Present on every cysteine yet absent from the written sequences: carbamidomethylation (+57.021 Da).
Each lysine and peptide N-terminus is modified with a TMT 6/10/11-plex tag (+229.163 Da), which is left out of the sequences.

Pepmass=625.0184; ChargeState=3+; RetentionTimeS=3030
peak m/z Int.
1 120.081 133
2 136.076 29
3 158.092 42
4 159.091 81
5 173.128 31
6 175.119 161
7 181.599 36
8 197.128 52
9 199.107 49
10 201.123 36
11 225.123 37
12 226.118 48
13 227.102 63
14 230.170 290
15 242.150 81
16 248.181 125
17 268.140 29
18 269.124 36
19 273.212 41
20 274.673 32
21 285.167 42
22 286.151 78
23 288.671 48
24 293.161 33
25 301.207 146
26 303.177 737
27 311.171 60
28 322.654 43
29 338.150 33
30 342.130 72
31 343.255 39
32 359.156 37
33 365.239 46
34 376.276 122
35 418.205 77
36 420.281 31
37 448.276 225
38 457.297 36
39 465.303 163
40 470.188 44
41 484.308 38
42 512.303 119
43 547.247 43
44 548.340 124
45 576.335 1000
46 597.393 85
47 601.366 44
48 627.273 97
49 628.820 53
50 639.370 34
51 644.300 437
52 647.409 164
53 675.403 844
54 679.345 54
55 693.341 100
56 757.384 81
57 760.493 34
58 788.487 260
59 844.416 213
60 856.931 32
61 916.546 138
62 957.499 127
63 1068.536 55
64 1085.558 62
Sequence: AFQVIQLSLPEDQR
Est. probability: 99%
PTMs: only the fixed ones
Elemental formula: C81[13C]4H138N21[15N]O25
Calculated monoisotopic mass: 1872.0308 Da
Error: +1.4 ppm
Precursor neutral mass: 1872.033 Da
Order not fixed by the main ion series: none
Peak labels:
- b3, 576.335
- b4, 675.403
- y2, 303.177
- y5, 644.300
- tag ion, 230.170
- b5, 788.487
- b2, 448.276
- y7, 844.416
- a4, 647.409
- y1, 175.119
- b1, 301.207
- b6, 916.546
- F immonium, 120.081
- y8, 957.499
- a3, 548.340
- y5-17, 627.273
- internal-IQ, 242.150
- y6, 757.384
- y2-17, 286.151
- y3, 418.205
- internal-PED, 342.130
- internal-PE, 227.102
- y9, 1085.558
- y9-17, 1068.536
- internal-PE-28, 199.107
- internal-PEDQ, 470.188
- y4, 547.247
- y5^2, 322.654
- y2-18, 285.167
- y1-17, 158.092
- a1, 273.212
- internal-LS, 201.123
- a5, 760.493
- a2, 420.281
- internal-LS-28, 173.128

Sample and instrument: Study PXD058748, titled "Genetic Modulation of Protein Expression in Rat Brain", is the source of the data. Source organism: Rattus norvegicus. Recorded for this sample: material: whole brain. The protein sample was treated with trypsin for digestion. Mass spectrometer: Orbitrap Fusion. Fragmentation method: HCD.